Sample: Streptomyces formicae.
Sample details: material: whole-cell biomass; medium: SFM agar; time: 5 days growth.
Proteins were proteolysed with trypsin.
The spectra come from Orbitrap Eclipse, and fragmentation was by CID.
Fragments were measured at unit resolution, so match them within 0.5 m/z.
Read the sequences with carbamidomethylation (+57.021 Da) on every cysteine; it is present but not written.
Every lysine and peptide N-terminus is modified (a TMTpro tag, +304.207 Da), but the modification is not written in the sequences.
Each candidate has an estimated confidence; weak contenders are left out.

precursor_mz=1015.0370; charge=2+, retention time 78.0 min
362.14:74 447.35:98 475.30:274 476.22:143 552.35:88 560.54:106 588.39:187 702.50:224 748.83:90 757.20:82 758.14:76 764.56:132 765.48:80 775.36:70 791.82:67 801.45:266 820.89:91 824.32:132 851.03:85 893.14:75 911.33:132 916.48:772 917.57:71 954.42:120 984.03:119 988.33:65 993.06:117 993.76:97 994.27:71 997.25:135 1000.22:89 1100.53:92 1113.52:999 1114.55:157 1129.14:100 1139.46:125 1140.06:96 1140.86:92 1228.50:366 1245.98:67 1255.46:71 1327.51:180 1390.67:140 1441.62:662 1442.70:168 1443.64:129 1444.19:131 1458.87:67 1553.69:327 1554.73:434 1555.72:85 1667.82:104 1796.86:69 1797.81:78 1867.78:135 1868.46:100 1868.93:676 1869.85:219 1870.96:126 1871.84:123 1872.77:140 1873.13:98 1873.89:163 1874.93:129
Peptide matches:
1. GLINVDTTSGQYPFGR [99%]
Modified residues: only the fixed ones; Elemental formula: C84[13C]7H142N22[15N]2O28; Mass error: -0.3 ppm; Matched intensity: 55%; Backbone bonds with an ion: 10 of 15; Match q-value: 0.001; Specificity: one end was not made by the enzyme; Residues the ladder does not order: G10-Q11, P13-R16
Marked peaks:
ion	m/z
a2+ or y8-H2O++	447.35
b2+	475.30
y4+	476.22
b3+	588.39
b4+	702.50
b5+	801.45
y7+	824.32
y8+	911.33
b6+	916.48
b6+ iso1	917.57
b8-H2O+	1100.53
y10+	1113.52
y10+ iso1	1114.55
y11+	1228.50
y12+	1327.51
b11+	1390.67
y13+	1441.62
y13+ iso1	1442.70
b12+	1553.69
y14+	1554.73
y14+ iso1	1555.72
y15+	1667.82